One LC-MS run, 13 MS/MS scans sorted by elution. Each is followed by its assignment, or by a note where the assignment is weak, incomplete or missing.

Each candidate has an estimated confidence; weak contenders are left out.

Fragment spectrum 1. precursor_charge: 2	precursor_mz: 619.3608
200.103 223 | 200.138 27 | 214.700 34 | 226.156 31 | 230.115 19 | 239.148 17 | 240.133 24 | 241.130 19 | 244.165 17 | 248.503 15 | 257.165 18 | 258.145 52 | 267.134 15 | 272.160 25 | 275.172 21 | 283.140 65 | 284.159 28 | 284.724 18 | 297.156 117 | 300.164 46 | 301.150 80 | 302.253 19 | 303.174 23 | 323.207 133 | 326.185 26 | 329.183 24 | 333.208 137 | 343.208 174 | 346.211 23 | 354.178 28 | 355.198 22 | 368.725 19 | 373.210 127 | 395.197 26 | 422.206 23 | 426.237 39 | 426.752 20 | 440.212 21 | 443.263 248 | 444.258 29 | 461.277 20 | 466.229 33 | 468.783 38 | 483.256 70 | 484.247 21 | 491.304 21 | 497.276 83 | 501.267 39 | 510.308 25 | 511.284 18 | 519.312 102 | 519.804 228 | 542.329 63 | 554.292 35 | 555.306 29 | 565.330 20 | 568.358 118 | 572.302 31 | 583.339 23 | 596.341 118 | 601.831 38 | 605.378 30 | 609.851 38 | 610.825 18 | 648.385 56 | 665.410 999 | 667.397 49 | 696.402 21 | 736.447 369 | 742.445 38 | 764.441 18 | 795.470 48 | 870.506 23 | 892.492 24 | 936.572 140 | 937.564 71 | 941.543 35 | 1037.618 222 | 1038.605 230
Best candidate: AQTK(lac)APPKPAR with an M+1 precursor 90%
Bonds covered: 7 of 10; Precursor neutral mass: 1236.707 Da (M+1 peak)
Labelled peaks: 200.103 = b2 | 226.156 = internal-PK | 230.115 = internal-QT | 244.165 = internal-K(lac)A-CO | 272.160 = internal-K(lac)A | 283.140 = b3-H2O | 301.150 = b3 | 323.207 = internal-PPK | 326.185 = y3-NH3 | 333.208 = y6++ | 343.208 = y3 | 355.198 = internal-TK(lac)A-H2O | 368.725 = y7++ | 373.210 = internal-TK(lac)A | 468.783 = y8++ | 483.256 = b4-H2O | 484.247 = b4-NH3 | 501.267 = b4 | 510.308 = y9-H2O++ | 519.312 = y9++ | 554.292 = b5-H2O | 568.358 = y5 | 572.302 = b5 | 583.339 = y10++ | 609.851 = prec-H2O++ | 648.385 = y6-NH3 | 665.410 = y6 | 736.447 = y7 | 936.572 = y8 | 1037.618 = y9

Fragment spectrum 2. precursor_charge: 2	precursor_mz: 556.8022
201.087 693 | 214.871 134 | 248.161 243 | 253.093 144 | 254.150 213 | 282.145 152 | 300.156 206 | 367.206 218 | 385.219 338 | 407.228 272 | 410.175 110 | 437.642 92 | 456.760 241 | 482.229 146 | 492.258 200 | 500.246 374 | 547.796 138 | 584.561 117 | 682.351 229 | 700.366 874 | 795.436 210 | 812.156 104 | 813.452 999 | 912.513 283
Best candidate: EAVLK(lac)DHTK 75%
Precursor neutral mass: 1111.590 Da
Labelled peaks: 201.087 = b2 | 248.161 = y2 | 253.093 = internal-DH | 282.145 = b3-H2O | 300.156 = b3 | 367.206 = y3-H2O | 385.219 = y3 | 407.228 = y6++ | 456.760 = y7++ | 482.229 = y4-H2O | 500.246 = y4 | 547.796 = prec-H2O++ | 682.351 = y5-H2O | 700.366 = y5 | 795.436 = y6-H2O | 813.452 = y6 | 912.513 = y7

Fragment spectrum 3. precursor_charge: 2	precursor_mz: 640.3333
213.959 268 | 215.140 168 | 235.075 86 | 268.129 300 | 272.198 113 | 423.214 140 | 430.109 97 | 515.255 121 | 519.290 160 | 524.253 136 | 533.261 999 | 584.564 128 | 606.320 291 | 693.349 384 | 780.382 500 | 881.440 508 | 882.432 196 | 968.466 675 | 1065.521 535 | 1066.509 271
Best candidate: TLPSTSSSGSK(lac)R 75%
Precursor neutral mass: 1278.652 Da
Labelled peaks: 215.140 = b2 | 519.290 = y4 | 524.253 = y10-H2O++ | 533.261 = y10++ | 606.320 = y5 | 693.349 = y6 | 780.382 = y7 | 881.440 = y8 | 968.466 = y9 | 1065.521 = y10

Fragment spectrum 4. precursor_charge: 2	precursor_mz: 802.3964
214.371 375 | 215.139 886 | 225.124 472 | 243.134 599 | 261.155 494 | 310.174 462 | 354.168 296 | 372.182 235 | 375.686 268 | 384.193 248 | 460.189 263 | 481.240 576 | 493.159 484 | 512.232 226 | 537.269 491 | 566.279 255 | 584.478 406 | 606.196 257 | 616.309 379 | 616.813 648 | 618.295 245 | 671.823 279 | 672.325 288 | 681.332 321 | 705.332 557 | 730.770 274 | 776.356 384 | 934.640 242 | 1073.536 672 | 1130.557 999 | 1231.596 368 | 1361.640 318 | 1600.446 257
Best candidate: ELETGPK(lac)ASHGYGGK with an M+1 precursor 90%
Bonds covered: 9 of 14; Precursor neutral mass: 1602.778 Da (M+1 peak)
Labelled peaks: 215.139 = a2 | 225.124 = b2-H2O | 243.134 = b2 | 261.155 = y3 | 354.168 = b3-H2O | 372.182 = b3 | 481.240 = y5 | 512.232 = b5-H2O | 537.269 = y10++ | 616.309 = y12++ | 616.813 = y12++ isotope | 618.295 = y6 | 671.823 = b12++ | 672.325 = y13-NH3++ | 705.332 = y7 | 776.356 = y8 | 1073.536 = y10 | 1130.557 = y11 | 1231.596 = y12

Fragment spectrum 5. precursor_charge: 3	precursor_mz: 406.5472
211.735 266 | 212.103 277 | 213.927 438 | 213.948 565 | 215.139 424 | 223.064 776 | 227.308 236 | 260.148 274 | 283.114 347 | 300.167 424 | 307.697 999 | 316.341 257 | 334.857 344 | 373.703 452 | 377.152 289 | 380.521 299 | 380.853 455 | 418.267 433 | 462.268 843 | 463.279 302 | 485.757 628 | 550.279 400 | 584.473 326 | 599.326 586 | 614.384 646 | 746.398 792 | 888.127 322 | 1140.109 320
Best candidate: TQEIFHSK(lac)R 40%
Precursor neutral mass: 1216.620 Da
Labelled peaks: 212.103 = b2-H2O | 300.167 = y4++ | 373.703 = y5++ | 462.268 = y3 | 485.757 = y7-H2O++ | 550.279 = y8-NH3++ | 599.326 = y4 | 746.398 = y5

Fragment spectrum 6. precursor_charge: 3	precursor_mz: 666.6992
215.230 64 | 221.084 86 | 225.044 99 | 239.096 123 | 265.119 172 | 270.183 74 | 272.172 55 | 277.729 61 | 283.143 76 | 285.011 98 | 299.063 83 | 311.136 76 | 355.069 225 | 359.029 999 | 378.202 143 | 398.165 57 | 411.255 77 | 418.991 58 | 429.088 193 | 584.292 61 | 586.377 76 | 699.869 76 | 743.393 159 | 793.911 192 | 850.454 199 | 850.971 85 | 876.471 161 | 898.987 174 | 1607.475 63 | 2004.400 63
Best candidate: K(lac)PLTSSSAAPQRPISTQR with an M+1 precursor 40%
Precursor neutral mass: 1997.076 Da (M+1 peak)
Labelled peaks: 270.183 = a2 | 378.202 = b7-H2O++ | 411.255 = b3 | 699.869 = y13++ | 743.393 = y14++ | 793.911 = y15++ | 850.454 = y16++ | 898.987 = y17++

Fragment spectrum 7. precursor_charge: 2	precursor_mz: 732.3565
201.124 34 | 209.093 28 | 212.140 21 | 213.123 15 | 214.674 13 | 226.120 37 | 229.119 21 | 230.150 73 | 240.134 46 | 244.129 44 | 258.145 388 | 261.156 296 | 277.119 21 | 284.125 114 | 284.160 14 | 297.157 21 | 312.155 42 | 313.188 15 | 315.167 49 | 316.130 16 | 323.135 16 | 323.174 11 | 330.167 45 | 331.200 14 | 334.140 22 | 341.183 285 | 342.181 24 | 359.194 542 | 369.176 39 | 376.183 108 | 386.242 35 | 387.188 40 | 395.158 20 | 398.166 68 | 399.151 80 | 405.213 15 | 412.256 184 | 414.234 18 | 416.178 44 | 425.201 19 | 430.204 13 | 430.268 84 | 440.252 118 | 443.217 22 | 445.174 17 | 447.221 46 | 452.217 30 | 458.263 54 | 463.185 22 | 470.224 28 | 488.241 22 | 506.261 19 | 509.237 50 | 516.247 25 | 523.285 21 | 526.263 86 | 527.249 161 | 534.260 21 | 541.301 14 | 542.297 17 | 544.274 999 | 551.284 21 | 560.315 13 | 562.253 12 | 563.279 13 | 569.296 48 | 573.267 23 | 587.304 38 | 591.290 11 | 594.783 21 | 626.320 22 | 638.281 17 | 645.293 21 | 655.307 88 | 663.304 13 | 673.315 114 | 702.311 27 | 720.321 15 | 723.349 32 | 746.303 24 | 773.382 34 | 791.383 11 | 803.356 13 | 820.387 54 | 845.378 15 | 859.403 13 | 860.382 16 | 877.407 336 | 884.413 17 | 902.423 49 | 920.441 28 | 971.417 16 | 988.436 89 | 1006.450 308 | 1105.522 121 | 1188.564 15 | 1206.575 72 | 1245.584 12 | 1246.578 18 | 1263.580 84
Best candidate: K(lac)GTVEGFEPADNK 75%
Precursor neutral mass: 1462.698 Da
Labelled peaks: 201.124 = internal-TV | 229.119 = internal-VE | 230.150 = a2 | 240.134 = b2-H2O | 244.129 = y2-NH3 | 258.145 = b2 | 261.156 = y2 | 277.119 = internal-FE | 284.125 = internal-PAD | 312.155 = internal-TVE-H2O | 316.130 = internal-EGF-H2O | 330.167 = internal-TVE | 331.200 = a3 | 334.140 = internal-EGF | 341.183 = b3-H2O | 359.194 = b3 | 376.183 = y3 | 387.188 = internal-GTVE | 398.166 = internal-PADN | 430.204 = y8-H2O++ | 430.268 = a4 | 440.252 = b4-H2O | 447.221 = y4 | 458.263 = b4 | 463.185 = internal-EGFE | 526.263 = y5-H2O | 527.249 = y5-NH3 | 544.274 = y5 | 569.296 = b5-H2O | 587.304 = b5 | 594.783 = y11-H2O++ | 626.320 = b6-H2O | 655.307 = y6-H2O | 673.315 = y6 | 723.349 = prec-H2O++ | 773.382 = b7-H2O | 803.356 = y7-NH3 | 820.387 = y7 | 859.403 = y8-H2O | 860.382 = y8-NH3 | 877.407 = y8 | 902.423 = b8-H2O | 920.441 = b8 | 988.436 = y9-H2O | 1006.450 = y9 | 1105.522 = y10 | 1188.564 = y11-H2O | 1206.575 = y11 | 1245.584 = y12-H2O | 1246.578 = y12-H2O isotope | 1263.580 = y12

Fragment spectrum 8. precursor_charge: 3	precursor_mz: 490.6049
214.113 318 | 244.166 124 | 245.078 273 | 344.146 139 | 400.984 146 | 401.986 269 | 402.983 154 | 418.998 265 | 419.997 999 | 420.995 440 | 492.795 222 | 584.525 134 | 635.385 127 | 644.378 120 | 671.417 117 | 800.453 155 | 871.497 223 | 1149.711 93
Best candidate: AADEVLAEAK(lac)KPR 20%; alternatively AADEVLAEAKK(lac)PR 20%
Precursor neutral mass: 1468.793 Da
Labelled peaks, assuming the first: 492.795 = y8++ | 671.417 = y5 | 800.453 = y6 | 871.497 = y7

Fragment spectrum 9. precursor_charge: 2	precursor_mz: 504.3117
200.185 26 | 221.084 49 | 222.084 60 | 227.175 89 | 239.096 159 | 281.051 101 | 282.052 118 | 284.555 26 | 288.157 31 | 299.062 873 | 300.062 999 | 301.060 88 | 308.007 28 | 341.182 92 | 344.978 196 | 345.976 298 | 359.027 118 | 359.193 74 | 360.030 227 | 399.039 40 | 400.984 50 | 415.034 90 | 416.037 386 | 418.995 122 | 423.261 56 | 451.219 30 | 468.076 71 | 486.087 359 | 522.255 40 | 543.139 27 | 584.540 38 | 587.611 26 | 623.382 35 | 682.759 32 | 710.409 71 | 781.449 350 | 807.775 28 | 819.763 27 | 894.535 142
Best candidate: ILASK(lac)YLK 40%
Precursor neutral mass: 1006.609 Da
Labelled peaks: 227.175 = b2 | 423.261 = y3 | 623.382 = y4 | 710.409 = y5 | 781.449 = y6 | 894.535 = y7

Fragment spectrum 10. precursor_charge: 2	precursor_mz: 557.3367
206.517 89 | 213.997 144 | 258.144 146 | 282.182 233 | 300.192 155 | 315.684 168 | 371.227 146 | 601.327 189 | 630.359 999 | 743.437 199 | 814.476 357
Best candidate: LSVAIPK(lac)ASR 40%
Precursor neutral mass: 1112.659 Da
Labelled peaks: 258.144 = internal-SVA | 282.182 = b3-H2O | 300.192 = b3 | 315.684 = y5++ | 371.227 = b4 | 630.359 = y5 | 743.437 = y6 | 814.476 = y7

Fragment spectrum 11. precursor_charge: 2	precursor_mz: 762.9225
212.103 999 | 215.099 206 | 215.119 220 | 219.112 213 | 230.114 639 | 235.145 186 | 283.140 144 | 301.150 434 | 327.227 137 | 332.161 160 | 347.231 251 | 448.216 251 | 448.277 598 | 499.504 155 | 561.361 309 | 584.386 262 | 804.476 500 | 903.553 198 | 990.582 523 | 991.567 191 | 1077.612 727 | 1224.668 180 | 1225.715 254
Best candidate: ASAAFSSVGSVITK(lac)K 75%
Precursor neutral mass: 1523.830 Da
Labelled peaks: 212.103 = b3-H2O | 219.112 = internal-AF | 230.114 = b3 | 283.140 = b4-H2O | 301.150 = b4 | 347.231 = y2 | 448.216 = b5 | 448.277 = y3 | 561.361 = y4 | 804.476 = y7 | 903.553 = y8 | 990.582 = y9 | 1077.612 = y10

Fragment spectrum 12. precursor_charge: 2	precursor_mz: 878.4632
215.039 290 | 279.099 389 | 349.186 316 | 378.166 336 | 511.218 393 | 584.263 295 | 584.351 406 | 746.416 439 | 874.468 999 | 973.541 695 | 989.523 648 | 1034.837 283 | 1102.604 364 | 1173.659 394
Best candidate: SFFEAK(lac)VQAINVSSR with an M+1 precursor 40%
Precursor neutral mass: 1754.912 Da (M+1 peak)
Labelled peaks: 349.186 = y3 | 511.218 = b4 | 746.416 = y7 | 874.468 = y8 | 973.541 = y9 | 1173.659 = y10

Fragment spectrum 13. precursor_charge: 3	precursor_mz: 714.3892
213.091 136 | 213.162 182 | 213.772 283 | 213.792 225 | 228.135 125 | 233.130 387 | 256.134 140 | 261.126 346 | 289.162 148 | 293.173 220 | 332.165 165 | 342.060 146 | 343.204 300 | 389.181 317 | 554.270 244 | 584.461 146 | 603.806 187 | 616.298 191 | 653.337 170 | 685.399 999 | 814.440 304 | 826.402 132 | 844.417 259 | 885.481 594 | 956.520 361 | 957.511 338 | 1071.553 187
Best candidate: M(ox)IAGQVLDINLAAEPK(lac)VNR with an M+1 precursor 90%
Bonds covered: 11 of 18; Precursor neutral mass: 2140.146 Da (M+1 peak)
Labelled peaks: 213.162 = internal-VL | 228.135 = internal-QV | 233.130 = a2 | 261.126 = b2 | 289.162 = y2 | 332.165 = b3 | 343.204 = y5++ | 389.181 = b4 | 685.399 = y5 | 814.440 = y6 | 826.402 = b8-H2O | 844.417 = b8 | 885.481 = y7 | 956.520 = y8 | 957.511 = b9 | 1071.553 = b10

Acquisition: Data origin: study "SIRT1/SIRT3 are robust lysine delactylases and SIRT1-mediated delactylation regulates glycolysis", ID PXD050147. The sample was taken from Homo sapiens. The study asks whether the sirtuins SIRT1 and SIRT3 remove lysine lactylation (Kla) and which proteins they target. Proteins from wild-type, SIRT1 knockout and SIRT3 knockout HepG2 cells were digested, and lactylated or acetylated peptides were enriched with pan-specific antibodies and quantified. Recorded for this sample: strain: HepG2; material: cells; health: hepatoblastoma; genotype: SIRT1 knockout; extract: lysine lactylation peptide enrichment (pan anti-Kla). The protease here was trypsin. Setup: Q Exactive HF, HCD.